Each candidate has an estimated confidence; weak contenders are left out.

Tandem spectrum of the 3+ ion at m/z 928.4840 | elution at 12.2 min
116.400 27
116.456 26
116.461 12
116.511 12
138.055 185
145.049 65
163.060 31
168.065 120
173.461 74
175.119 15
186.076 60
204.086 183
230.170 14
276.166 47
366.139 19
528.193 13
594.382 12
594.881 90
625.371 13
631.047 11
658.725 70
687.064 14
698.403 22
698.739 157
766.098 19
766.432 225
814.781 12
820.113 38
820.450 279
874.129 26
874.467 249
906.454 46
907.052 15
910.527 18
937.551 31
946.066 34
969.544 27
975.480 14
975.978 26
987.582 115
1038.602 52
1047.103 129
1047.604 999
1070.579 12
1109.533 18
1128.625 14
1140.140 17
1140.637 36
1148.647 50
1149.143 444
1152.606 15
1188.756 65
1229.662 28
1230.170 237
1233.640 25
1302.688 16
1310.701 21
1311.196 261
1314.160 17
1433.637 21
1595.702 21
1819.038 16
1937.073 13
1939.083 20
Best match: [+229.1629]-K[+229.1629]K[+229.1629]EDALN[+892.3172]ETR (fairly confident)
Modifications: a TMT 6/10/11-plex tag on the N-terminus, a TMT 6/10/11-plex tag on K1, a TMT 6/10/11-plex tag on K2 and an N-glycan of composition HexNAc2Hex3 on N7
Monoisotopic mass: 2782.4315 Da
Error: -0.5 ppm
Explained intensity: 74%
Bonds covered: 3 of 9
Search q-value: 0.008
Protein: Clusterin (CLU, P10909)
Residues: 80-89
Precursor neutral mass: 2782.430 Da
Annotation:
116.400 27 unassigned
116.456 26 unassigned
116.461 12 unassigned
116.511 12 unassigned
138.055 185 ox HexNAc fragment
145.049 65 unassigned
163.060 31 unassigned
168.065 120 ox HexNAc-2H2O
173.461 74 unassigned
175.119 15 y_1+
186.076 60 ox HexNAc-H2O
204.086 183 ox HexNAc
230.170 14 cleaved tag
276.166 47 y_2+
366.139 19 ox HexHexNAc
528.193 13 ox Hex2HexNAc
594.382 12 unassigned
594.881 90 b_4++
625.371 13 unassigned
631.047 11 Y0+++
658.725 70 unassigned
687.064 14 unassigned
698.403 22 unassigned
698.739 157 Y1+++
766.098 19 unassigned
766.432 225 Y2+++
814.781 12 unassigned
820.113 38 unassigned
820.450 279 Y3+++
874.129 26 unassigned
874.467 249 Y4+++
906.454 46 unassigned
907.052 15 unassigned
910.527 18 unassigned
937.551 31 unassigned
946.066 34 Y0++
969.544 27 unassigned
975.480 14 unassigned
975.978 26 unassigned
987.582 115 unassigned
1038.602 52 unassigned
1047.103 129 unassigned
1047.604 999 Y1++
1070.579 12 unassigned
1109.533 18 unassigned
1128.625 14 unassigned
1140.140 17 unassigned
1140.637 36 unassigned
1148.647 50 unassigned
1149.143 444 Y2++
1152.606 15 unassigned
1188.756 65 b_4+
1229.662 28 unassigned
1230.170 237 Y3++
1233.640 25 unassigned
1302.688 16 unassigned
1310.701 21 unassigned
1311.196 261 Y4++
1314.160 17 unassigned
1433.637 21 unassigned
1595.702 21 unassigned
1819.038 16 unassigned
1937.073 13 unassigned
1939.083 20 unassigned

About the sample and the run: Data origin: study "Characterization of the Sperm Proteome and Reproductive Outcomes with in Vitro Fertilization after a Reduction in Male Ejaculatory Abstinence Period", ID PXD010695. Taxon: Homo sapiens. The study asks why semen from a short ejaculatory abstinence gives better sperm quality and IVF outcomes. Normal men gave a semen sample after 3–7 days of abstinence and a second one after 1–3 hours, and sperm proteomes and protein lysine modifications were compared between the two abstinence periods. Sample conditions: material: sperm from semen; clinical group: normal. Digestion: trypsin. Fragmentation was carried out by HCD, with Orbitrap Fusion as the instrument.